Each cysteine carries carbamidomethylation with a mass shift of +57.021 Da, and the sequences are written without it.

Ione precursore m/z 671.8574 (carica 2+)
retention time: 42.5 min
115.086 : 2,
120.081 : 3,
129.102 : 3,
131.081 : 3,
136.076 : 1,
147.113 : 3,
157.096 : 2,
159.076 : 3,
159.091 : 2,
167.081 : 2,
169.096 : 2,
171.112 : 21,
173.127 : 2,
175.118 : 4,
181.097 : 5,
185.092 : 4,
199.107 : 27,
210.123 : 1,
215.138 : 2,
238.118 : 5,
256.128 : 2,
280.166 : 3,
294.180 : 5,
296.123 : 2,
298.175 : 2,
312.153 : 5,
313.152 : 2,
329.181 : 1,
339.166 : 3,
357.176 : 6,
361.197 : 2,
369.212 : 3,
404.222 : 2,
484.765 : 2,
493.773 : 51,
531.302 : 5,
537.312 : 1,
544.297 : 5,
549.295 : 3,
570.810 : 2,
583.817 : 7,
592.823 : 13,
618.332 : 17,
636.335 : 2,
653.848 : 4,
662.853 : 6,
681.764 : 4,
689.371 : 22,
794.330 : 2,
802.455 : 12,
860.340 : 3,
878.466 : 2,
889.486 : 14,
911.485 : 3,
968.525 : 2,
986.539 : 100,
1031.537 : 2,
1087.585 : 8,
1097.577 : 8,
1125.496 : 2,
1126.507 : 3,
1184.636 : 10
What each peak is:
175.118	y1
361.197	y2
531.302	y4
618.332	y5
689.371	y6
802.455	y7
889.486	y8
986.539	y9
493.773	y9 2+
1087.585	y10
544.297	y10 2+
1184.636	y11
592.823	y11 2+
159.076	b2
256.128	b3
357.176	b4
968.525	y9-H2O
484.765	y9-H2O 2+
583.817	y11-H2O 2+
238.118	b3-H2O
339.166	b4-H2O
636.335	b7-H2O
131.081	a2
329.181	a4
662.853	prec-H2O 2+
157.096	PS-CO internal
167.081	PS-H2O internal
171.112	GL internal
181.097	TP-H2O internal
185.092	PS internal
199.107	TP internal
280.166	PSL-H2O internal
298.175	PSL internal
369.212	PSLA internal
159.091	imm W
Putative IDs:
#1 GTPTPSLASGLWR (0.99)
Modified residues: none
Molecular formula: C60H95N17O18
Monoisotopic mass: 1341.7041 Da
Error: -2.9 ppm
Cleavages seen: 10 of 12
Organism: Homo sapiens
Measured neutral mass: 1341.700 Da
Order not shown by the fragments: G1-T2, G10-L11

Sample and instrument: The material is from Homo sapiens. Fragmentation | HCD.